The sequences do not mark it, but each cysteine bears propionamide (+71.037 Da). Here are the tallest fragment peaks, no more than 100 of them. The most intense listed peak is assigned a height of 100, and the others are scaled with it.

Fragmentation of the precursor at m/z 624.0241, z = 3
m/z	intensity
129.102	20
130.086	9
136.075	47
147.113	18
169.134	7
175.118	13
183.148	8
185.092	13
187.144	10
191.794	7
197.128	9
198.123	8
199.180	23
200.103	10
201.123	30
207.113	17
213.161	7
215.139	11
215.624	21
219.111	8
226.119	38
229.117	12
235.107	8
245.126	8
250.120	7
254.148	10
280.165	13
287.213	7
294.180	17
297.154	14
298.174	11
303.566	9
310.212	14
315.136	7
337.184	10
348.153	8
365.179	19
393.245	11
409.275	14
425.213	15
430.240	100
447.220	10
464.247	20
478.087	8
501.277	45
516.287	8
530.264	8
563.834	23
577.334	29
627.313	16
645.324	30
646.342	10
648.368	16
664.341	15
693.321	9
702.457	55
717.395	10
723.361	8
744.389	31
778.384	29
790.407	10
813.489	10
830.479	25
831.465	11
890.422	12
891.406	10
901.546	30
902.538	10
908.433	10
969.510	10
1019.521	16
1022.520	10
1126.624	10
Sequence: PSIFAEVPQAQPVLVFK, near certain, 99%
Monoisotopic mass: 1869.0400 Da; Precursor mass error: +5.6 ppm; Intensity explained: 33%; Cleavages seen: 10 of 16; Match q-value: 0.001; Organism: Bos taurus; Specificity: one end was not made by the enzyme; Residues whose order the peaks leave open: P1-S2, F4-A5, P8-Q9, A10-Q11, P12-L14
Peaks accounted for:
mz,ion
147.113,y(1)
294.180,y(2)
393.245,y(3)
197.128,y(3)++
702.457,y(6)
901.546,y(8)
563.834,y(10)++
185.092,b(2)
298.174,b(3)
516.287,b(5)
645.324,b(6)
744.389,b(7)
969.510,b(9)
129.102,y(1)-H2O
130.086,y(1)-NH3
813.489,y(7)-NH3
280.165,b(3)-H2O
627.313,b(6)-H2O
1022.520,b(10)-H2O
297.154,PQA internal
310.212,PVL internal
348.153,FAE internal
425.213,PQAQ internal

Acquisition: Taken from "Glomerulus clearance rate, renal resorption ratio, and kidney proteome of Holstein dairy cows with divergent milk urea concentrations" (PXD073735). Sample species: Bos taurus. Sample details: strain: German Holstein; material: kidney cortex and medulla; medium: total mixed ration, 15% crude protein. Enzymatic digestion was performed using trypsin. Instrument used: Q Exactive HF.